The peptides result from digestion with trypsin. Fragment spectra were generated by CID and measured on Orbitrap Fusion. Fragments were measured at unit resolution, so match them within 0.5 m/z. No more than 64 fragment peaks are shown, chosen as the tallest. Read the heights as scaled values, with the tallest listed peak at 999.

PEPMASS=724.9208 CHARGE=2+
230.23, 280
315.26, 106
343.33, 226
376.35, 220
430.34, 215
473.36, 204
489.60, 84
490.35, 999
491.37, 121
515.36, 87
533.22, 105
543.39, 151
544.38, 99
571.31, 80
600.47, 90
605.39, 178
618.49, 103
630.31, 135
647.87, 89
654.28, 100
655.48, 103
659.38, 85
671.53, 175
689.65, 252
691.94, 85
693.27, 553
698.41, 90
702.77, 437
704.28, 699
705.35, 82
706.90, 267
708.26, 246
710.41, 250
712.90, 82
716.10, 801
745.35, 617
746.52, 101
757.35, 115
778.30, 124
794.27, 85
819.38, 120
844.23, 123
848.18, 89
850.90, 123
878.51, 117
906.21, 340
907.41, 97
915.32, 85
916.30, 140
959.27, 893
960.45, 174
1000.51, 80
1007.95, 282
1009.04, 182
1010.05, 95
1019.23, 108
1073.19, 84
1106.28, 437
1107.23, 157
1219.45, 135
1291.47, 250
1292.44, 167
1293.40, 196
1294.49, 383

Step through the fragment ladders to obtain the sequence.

A neutral mass of 1447.827 Da follows from the precursor at m/z 724.9208 with charge 2+.

For the y series, read from the C-terminus and start from water plus a proton (19.018):
y1 376.35: +357.33 = K(+229.16)
y2 490.35: +114.00 = N
y3 605.39: +115.04 = D
y4 704.28: +98.89 = V
y5 819.38: +115.10 = D
y6 906.21: +86.83 = S
y8 1106.28: +200.07 = a gap that may be A + E, or L/I + S, or T + V (this step gives no order)
Step from the final y ion to the whole peptide (MH+): 342.55 = L/I with the terminal +229.16

The b ions, taken from the N-terminus, build up from a proton (1.007):
b1 343.33: +342.32 = L/I with the terminal +229.16
b2 430.34: +87.01 = S
b3 543.39: +113.05 = L/I
b4 630.31: +86.92 = S
b5 745.35: +115.04 = D
b7 959.27: +213.92 = a gap that may be D + V, or L/I + T (this step gives no order)
Delta mass, final b ion to full peptide (MH+ minus water): 471.55 = a gap that may be K(+229.16) + N (this step gives no order)

Match: [+229.1629]-ISISDVDNK[+229.1629], calculated mass 1447.829 Da. Note that the steps do not separate L from I.

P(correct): 0.99
Annotation:
a1: 315.26
b1: 343.33
y1: 376.35
b2: 430.34
y2-NH3: 473.36
y2: 490.35
y2 iso1: 491.37
a3: 515.36
b3: 543.39
y3: 605.39
b4: 630.31
y4: 704.28
y4 iso1: 705.35
p-H2O²⁺: 716.10
b5: 745.35
b5 iso1: 746.52
y5: 819.38
y6: 906.21
y6 iso1: 907.41
b7: 959.27
b7 iso1: 960.45
y8: 1106.28
y8 iso1: 1107.23